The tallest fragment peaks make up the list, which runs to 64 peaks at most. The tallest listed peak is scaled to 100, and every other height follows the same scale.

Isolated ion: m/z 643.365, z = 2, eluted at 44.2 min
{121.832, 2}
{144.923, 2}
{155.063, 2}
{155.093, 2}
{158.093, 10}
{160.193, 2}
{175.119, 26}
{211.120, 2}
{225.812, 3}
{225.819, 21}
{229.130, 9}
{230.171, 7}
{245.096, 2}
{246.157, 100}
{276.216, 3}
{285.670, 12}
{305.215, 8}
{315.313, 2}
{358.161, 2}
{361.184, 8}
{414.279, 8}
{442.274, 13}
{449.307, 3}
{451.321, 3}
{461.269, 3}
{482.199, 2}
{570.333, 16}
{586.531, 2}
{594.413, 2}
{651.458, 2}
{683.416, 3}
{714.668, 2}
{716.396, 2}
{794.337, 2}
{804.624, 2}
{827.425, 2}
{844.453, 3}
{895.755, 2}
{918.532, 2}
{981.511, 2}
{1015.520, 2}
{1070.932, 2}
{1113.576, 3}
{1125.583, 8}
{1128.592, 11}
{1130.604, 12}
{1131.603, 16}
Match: [TMTpro]-HQLLEDAR, probability 0.98
PTMs: a TMTpro tag on the N-terminus
Calculated mass: 1284.7111 Da
Explained intensity: 59%
Bonds covered: 6 of 7
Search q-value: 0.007
Source protein: Liprin-alpha-4 (Ppfia4, Q91Z80)
Location: 672-679
Taxon: Rattus norvegicus
Order taken from the database: L4-E5
Assigned peaks: 158.093 -> y1-NH3, 175.119 -> y1, 229.130 -> y2-NH3, 246.157 -> y2, 305.215 -> intact tag, 358.161 -> int(LED), 361.184 -> y3, 414.279 -> a1, 442.274 -> b1, 570.333 -> b2, 683.416 -> b3, 716.396 -> y6, 827.425 -> y7-NH3, 844.453 -> y7

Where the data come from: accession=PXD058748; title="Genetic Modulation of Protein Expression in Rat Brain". In terms of species, the sample is from Rattus norvegicus. The sample: material: whole brain. Proteins were subjected to digestion with trypsin. Setup: Orbitrap Fusion, HCD.